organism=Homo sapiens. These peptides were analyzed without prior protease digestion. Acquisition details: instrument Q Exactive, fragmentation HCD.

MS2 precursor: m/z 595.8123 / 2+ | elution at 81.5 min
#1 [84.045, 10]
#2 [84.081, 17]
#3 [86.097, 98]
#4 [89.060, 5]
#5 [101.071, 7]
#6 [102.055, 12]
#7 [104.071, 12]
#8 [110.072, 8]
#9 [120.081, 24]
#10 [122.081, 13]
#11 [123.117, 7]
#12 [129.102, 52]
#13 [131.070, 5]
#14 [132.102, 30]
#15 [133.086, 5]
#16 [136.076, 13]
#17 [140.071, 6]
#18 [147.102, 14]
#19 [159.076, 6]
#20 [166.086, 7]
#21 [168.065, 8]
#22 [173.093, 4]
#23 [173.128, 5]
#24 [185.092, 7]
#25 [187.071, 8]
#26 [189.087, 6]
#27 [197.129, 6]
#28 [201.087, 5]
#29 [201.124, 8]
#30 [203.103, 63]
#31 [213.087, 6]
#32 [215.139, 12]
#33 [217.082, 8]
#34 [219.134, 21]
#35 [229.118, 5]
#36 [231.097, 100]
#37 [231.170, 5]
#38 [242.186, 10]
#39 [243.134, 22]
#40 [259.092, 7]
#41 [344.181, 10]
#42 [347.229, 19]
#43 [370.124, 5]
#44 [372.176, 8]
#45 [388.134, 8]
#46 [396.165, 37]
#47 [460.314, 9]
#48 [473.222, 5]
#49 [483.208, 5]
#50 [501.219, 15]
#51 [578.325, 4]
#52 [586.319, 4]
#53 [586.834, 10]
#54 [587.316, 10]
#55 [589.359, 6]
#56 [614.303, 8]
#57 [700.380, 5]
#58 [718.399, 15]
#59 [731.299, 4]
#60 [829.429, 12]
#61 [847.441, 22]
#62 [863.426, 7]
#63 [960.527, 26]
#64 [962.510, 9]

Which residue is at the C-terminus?
Leucine or isoleucine, L/I.

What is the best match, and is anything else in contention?
TEIEEELKSL
Confidence in the match: firm

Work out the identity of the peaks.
{"84.045": "imm E-H2O", "84.081": "imm K-NH3", "86.097": "imm L/I", "102.055": "imm E", "132.102": "y1", "201.124": "y2-H2O", "203.103": "a2", "213.087": "b2-H2O", "215.139": "int. EI-CO", "219.134": "y2", "231.097": "b2", "242.186": "int. LK", "243.134": "int. EI", "259.092": "int. EE", "344.181": "b3", "347.229": "y3", "370.124": "int. EEE-H2O", "372.176": "int. EIE", "388.134": "int. EEE", "460.314": "y4", "473.222": "b4", "501.219": "int. EIEE", "589.359": "y5", "718.399": "y6", "829.429": "y7-H2O", "847.441": "y7", "960.527": "y8"}

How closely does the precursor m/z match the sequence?
Using the theoretical m/z of 595.8112, one obtains an error of +1.9 ppm.